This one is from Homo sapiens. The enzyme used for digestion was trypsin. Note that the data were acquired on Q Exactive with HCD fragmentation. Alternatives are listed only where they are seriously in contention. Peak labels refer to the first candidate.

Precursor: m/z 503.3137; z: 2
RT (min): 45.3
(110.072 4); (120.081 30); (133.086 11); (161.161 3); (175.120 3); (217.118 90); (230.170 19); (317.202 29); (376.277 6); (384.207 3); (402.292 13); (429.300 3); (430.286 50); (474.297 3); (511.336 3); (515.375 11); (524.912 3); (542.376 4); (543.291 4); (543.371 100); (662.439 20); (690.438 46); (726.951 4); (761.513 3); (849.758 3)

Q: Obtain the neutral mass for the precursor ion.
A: The m/z less the proton mass (1.00728), all multiplied by 2, is 1004.613 Da.

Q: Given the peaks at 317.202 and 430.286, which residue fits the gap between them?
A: The distance between the peaks is 113.084, which fits the residue mass of leucine or isoleucine (L/I), 113.084.

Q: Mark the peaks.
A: 217.118 (y(2) +PT), 317.202 (b(1) +[TMT6plex]-S), 430.286 (b(2) +I), 543.371 (b(3) +L), 690.438 (b(4) +F), 402.292 (a(2)), 515.375 (a(3)), 120.081 (immonium F), 230.170 (intact tag)

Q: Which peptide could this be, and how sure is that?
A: [TMT6plex]-SILFVPT, 90%